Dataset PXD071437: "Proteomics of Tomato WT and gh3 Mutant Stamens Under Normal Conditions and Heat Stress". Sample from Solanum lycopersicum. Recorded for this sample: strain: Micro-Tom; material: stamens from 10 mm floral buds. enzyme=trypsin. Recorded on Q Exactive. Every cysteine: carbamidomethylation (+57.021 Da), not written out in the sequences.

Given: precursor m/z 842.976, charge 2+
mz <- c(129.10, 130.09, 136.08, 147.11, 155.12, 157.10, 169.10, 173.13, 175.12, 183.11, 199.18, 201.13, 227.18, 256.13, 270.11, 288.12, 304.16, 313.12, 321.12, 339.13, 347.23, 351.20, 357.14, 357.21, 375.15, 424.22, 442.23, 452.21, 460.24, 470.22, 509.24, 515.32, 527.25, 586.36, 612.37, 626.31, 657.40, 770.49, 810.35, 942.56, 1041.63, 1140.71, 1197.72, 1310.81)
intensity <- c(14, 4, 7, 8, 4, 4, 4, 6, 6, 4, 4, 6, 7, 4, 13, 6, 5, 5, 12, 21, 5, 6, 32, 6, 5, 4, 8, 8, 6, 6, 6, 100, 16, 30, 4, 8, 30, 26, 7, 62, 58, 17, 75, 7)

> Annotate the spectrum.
[(129.10, "y1-H2O"), (130.09, "y1-NH3"), (147.11, "y1"), (157.10, "int. GV"), (169.10, "int. AP"), (173.13, "int. SI-CO"), (183.11, "int. SI-H2O"), (201.13, "int. SI"), (256.13, "int. PAS"), (270.11, "b3-H2O"), (288.12, "b3"), (347.23, "y3"), (357.14, "b4-H2O"), (357.21, "int. SIGV"), (375.15, "b4"), (470.22, "b5-H2O"), (515.32, "y5"), (527.25, "b6-H2O"), (586.36, "y6"), (626.31, "b7-H2O"), (657.40, "y7"), (770.49, "y8"), (942.56, "y10"), (1041.63, "y11"), (1140.71, "y12"), (1197.72, "y13"), (1310.81, "y14")]

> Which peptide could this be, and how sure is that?
1. EGTSIGVVTAIAAPASIK - firm, 99%

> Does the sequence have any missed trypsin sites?
None were missed.